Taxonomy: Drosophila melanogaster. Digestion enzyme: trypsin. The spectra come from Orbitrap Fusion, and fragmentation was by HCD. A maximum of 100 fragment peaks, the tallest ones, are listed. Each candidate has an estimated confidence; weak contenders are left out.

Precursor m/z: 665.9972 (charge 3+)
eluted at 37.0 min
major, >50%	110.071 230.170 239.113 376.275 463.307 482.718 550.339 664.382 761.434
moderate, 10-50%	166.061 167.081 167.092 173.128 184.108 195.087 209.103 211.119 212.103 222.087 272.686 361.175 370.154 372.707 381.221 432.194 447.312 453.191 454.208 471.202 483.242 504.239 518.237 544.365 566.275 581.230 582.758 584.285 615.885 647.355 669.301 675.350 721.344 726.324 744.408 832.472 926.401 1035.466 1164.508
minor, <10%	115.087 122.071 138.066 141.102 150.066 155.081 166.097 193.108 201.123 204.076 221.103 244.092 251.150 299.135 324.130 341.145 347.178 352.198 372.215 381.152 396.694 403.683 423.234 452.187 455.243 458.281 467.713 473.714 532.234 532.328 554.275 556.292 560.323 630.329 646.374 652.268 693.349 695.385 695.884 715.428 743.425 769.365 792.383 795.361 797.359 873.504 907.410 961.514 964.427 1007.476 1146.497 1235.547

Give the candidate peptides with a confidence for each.
THMTLHADGAEAPNSSK(tmt)
ID confidence: confident

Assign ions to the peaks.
[(110.071, "imm H"), (761.434, "y5"), (550.339, "y3"), (664.382, "y4"), (239.113, "b2"), (376.275, "y1"), (482.718, "b9 2+"), (230.170, "intact tag"), (463.307, "y2"), (212.103, "internal PN"), (647.355, "y4-NH3"), (370.154, "b3"), (584.285, "b5"), (566.275, "b5-H2O"), (361.175, "b6 2+"), (381.221, "y5 2+"), (471.202, "b4"), (1164.508, "b11"), (518.237, "b10 2+"), (454.208, "b8 2+"), (721.344, "b6"), (1035.466, "b10"), (832.472, "y6"), (211.119, "a2"), (372.707, "y5-NH3 2+"), (744.408, "y5-NH3"), (453.191, "b4-H2O"), (184.108, "internal PN-CO"), (209.103, "internal HA"), (582.758, "b11 2+"), (299.135, "internal PNS"), (792.383, "b7"), (693.349, "a6"), (244.092, "internal ADG"), (907.410, "b8"), (324.130, "internal HAD"), (964.427, "b9"), (352.198, "internal TLH"), (646.374, "y4-H2O"), (221.103, "b2-H2O"), (532.328, "y3-H2O"), (1235.547, "b12"), (473.714, "b9-H2O 2+"), (372.215, "y5-H2O 2+"), (1007.476, "a10"), (556.292, "a5"), (251.150, "internal LH"), (381.152, "internal HADG"), (961.514, "y7"), (743.425, "y5-H2O"), (396.694, "b7 2+"), (1146.497, "b11-H2O"), (423.234, "internal TLHA")]

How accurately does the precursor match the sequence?
That is an error of +0.7 ppm, since the calculated m/z is 665.9967.

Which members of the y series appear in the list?
y1, y2, y3, y4, y5, y6 and y7.